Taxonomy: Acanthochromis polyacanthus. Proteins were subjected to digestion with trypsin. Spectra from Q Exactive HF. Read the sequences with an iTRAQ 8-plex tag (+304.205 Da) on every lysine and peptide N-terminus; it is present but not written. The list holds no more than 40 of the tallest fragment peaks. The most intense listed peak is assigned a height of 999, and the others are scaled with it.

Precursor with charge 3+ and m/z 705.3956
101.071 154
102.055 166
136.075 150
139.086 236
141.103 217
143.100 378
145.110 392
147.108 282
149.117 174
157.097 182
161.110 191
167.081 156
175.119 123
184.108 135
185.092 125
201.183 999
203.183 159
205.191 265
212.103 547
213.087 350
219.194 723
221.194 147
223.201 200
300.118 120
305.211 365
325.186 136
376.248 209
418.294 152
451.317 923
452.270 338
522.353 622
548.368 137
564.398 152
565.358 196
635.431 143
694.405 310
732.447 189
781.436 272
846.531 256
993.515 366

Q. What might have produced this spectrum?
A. FLESPDFQPNIAK (confidence 99%)

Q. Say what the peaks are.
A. {"immonium Q": 101.071, "immonium E": 102.055, "int SPD": 300.118, "whole tag": 305.211, "int PNI": 325.186, "y1+": 451.317, "y2+": 522.353, "b2+": 565.358, "y3+": 635.431, "b3+": 694.405, "y4-NH3+": 732.447, "b4+": 781.436, "y5+": 846.531, "b6+": 993.515}